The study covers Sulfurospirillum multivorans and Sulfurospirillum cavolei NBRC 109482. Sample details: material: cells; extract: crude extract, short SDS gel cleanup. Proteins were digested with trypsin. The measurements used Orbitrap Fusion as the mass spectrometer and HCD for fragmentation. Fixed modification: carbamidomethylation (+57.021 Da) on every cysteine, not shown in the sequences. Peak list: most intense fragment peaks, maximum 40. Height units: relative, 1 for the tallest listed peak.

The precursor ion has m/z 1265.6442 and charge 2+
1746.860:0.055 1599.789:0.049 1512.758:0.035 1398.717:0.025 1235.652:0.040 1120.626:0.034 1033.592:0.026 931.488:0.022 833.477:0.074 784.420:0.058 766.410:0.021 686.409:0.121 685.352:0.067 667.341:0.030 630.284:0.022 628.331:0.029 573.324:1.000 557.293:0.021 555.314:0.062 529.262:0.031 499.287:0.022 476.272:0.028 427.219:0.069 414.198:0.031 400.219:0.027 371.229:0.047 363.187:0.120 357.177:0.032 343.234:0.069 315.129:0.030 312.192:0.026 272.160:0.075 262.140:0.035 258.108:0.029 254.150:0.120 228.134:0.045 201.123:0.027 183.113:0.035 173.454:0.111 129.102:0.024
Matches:
#1 VTAVQEGVFSNYDSSLFIPLTDK | 0.99
PTMs: none
Chemical formula: C115H176N26O38
Calculated mass: 2529.2639 Da
Bonds covered: 19 of 22
Protein's organism: Sulfurospirillum multivorans
Precursor neutral mass: 2529.274 Da
Residues the ladder does not order: V1-T2, S15-L16, D22-K23
Peak identities: 129.102: y1-H2O; 183.113: b2-H2O; 201.123: b2; 228.134: VQ internal; 254.150: b3-H2O; 258.108: QE internal; 262.140: y2; 272.160: b3; 312.192: PLT internal; 315.129: QEG internal; 343.234: a4; 357.177: VQE internal; 363.187: y3; 371.229: b4; 400.219: TAVQ internal; 414.198: VQEG internal; 427.219: PLTD internal; 476.272: y4; 499.287: b5; 555.314: y5-H2O; 573.324: y5; 628.331: b6; 667.341: b7-H2O; 685.352: b7; 686.409: y6; 766.410: b8-H2O; 784.420: b8; 833.477: y7; 931.488: b9; 1033.592: y9; 1120.626: y10; 1235.652: y11; 1398.717: y12; 1512.758: y13; 1599.789: y14; 1746.860: y15